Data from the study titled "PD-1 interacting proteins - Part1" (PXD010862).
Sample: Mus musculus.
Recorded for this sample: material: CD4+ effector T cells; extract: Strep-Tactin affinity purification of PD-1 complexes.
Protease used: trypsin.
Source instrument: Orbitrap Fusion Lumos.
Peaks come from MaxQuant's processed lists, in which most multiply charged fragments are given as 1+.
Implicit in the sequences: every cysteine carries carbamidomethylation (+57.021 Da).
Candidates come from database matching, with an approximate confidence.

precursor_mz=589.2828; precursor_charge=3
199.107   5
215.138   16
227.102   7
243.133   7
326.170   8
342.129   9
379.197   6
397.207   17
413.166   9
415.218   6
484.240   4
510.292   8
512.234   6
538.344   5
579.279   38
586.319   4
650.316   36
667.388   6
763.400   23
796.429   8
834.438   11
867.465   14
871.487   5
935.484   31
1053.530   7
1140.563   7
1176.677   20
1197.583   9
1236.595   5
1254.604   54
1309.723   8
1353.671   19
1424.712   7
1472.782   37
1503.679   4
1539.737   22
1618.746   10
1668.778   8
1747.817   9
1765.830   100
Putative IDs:
1) PEDAVGGSGEAEEHLIR (almost certain, 99%)
Elemental formula: C73H116N22O29
Mass error: -0.7 ppm
Intensity explained: 51%
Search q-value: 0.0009
Protein's organism: Mus musculus
Measured neutral mass: 1764.827 Da
Residues whose order the peaks leave open: G9-E10, H14-R17
Annotation:
199.107   5 "a2"
215.138   16 "unassigned"
227.102   7 "b2"
243.133   7 "unassigned"
326.170   8 "unassigned"
342.129   9 "b3"
379.197   6 "unassigned"
397.207   17 "unassigned"
413.166   9 "b4"
415.218   6 "unassigned"
484.240   4 "a5"
510.292   8 "unassigned"
512.234   6 "b5"
538.344   5 "y4"
579.279   38 "unassigned"
586.319   4 "unassigned"
650.316   36 "unassigned"
667.388   6 "y5"
763.400   23 "unassigned"
796.429   8 "y6"
834.438   11 "unassigned"
867.465   14 "y7"
871.487   5 "unassigned"
935.484   31 "unassigned"
1053.530   7 "y9"
1140.563   7 "y10"
1176.677   20 "unassigned"
1197.583   9 "y11"
1236.595   5 "y12-H2O"
1254.604   54 "y12"
1309.723   8 "unassigned"
1353.671   19 "y13"
1424.712   7 "y14"
1472.782   37 "unassigned"
1503.679   4 "unassigned"
1539.737   22 "y15"
1618.746   10 "unassigned"
1668.778   8 "y16"
1747.817   9 "unassigned"
1765.830   100 "precursor"